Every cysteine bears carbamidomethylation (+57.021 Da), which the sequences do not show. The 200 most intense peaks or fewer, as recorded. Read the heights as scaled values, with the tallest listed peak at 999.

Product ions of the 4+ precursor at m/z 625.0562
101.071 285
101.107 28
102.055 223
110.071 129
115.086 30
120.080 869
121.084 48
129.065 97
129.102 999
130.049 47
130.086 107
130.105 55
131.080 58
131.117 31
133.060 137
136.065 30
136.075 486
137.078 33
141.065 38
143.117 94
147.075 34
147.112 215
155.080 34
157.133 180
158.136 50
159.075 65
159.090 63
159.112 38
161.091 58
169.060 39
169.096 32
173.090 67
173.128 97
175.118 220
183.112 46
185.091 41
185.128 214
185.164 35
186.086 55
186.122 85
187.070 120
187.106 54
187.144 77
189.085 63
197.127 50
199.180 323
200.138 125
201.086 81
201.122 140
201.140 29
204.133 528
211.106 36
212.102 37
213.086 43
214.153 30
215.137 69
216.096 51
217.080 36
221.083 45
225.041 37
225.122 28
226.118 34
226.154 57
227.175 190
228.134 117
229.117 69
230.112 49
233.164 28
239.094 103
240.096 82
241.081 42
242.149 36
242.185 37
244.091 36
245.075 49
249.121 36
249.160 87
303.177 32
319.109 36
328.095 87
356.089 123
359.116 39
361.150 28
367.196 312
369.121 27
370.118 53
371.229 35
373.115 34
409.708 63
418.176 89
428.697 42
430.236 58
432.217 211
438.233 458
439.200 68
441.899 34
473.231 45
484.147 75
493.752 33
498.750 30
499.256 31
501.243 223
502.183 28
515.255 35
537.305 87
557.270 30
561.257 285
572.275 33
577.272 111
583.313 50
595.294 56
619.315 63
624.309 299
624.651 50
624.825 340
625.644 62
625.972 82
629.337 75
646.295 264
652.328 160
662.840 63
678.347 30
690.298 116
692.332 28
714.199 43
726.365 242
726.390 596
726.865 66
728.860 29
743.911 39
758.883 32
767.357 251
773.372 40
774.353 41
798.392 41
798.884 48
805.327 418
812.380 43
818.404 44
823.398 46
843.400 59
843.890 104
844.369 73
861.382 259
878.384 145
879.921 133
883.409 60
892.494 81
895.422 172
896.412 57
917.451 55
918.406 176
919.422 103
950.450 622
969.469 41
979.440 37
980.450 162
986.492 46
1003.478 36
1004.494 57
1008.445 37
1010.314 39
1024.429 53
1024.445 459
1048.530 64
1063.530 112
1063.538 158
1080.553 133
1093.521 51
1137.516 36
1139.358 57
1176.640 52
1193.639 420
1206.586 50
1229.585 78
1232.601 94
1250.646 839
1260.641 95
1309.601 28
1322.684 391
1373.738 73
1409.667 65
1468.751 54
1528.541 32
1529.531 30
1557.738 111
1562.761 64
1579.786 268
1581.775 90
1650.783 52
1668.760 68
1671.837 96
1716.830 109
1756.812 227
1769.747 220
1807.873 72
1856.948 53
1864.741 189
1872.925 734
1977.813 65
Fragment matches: Q immonium = 101.07; a1 = 101.11; E immonium = 102.06; H immonium = 110.07; b2^2 = 129.10; b3^3 = 130.09; y1 = 175.12; y3 = 303.18; y4 = 432.22; y5 = 561.26; y6 = 690.30; b12^2 = 726.37; b12^2 M+1 = 726.87; y7 = 805.33; y15-18^2 = 878.38; y8 = 918.41; y8 M+1 = 919.42; b9-17 = 1063.54; b9 = 1080.55; b10 = 1193.64; b11 = 1322.68; b13-17 = 1562.76; b13 = 1579.79; b15 = 1807.87
Suggested sequence: KKMQAHIQDLEEQLDEEEGAR (prob. 0.99)
Explained intensity: 22%
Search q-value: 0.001
From protein: Myosin-10 (MYH10, P35580)
Protein's organism: Homo sapiens

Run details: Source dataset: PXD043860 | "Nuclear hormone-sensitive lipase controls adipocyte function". Species sampled: Homo sapiens. The digesting enzyme was trypsin. Mass spectrometer used: Q Exactive. Fragment peaks have been charge-reduced to 1+ wherever their charge could be determined.